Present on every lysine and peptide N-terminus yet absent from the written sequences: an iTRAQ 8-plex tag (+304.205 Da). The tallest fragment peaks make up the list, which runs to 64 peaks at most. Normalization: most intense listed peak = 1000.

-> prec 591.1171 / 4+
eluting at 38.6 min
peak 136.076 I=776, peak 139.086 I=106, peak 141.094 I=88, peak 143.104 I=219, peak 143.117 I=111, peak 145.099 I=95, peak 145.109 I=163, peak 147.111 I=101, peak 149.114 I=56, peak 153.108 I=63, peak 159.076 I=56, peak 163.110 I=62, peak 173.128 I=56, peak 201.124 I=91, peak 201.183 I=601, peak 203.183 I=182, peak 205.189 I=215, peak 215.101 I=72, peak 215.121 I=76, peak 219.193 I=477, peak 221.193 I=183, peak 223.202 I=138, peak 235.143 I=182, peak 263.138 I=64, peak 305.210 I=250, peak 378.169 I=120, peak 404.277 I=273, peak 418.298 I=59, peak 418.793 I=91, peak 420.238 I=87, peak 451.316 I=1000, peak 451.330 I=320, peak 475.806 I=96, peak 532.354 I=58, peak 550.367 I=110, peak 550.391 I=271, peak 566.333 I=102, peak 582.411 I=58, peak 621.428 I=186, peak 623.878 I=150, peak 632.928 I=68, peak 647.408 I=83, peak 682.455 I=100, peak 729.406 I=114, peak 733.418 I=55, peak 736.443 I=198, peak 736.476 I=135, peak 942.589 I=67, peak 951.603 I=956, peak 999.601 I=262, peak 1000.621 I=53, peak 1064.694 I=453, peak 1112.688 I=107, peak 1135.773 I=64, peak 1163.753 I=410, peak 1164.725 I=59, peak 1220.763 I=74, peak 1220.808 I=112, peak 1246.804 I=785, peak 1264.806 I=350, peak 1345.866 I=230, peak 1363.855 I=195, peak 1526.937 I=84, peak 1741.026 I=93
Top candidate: VKDLVTVYVDAVK - 0.99
Calculated mass: 2360.4447 Da
Error: -2.3 ppm
Share of listed intensity explained: 57%
Cleavages seen: 12 of 12
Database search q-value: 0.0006
Protein match: Apolipoprotein A-I (APOA1, A0ABI7YH13)
Protein positions: 84-96
Order taken from the database: none
Ions assigned:
y1: 451.316
b3: 951.603
b6-H2O: 1246.804
immonium Y: 136.076
b4: 1064.694
b5: 1163.753
b6: 1264.806
b1: 404.277
y2: 550.391
whole tag: 305.210
b7-H2O: 1345.866
y4: 736.443
b7: 1363.855
y3: 621.428
internal VY-CO: 235.143
b7²⁺: 682.455
b10: 1741.026
internal VT: 201.124
b2²⁺: 418.793
b8: 1526.937
internal VD: 215.101
internal VY: 263.138
internal VT-CO: 173.128

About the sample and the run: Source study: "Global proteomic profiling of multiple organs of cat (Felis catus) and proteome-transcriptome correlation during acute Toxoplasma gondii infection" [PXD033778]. The sample was obtained from Felis catus. Sample details: time: 7 days post-infection. Proteins were digested with trypsin. The measurements were made on TripleTOF 5600.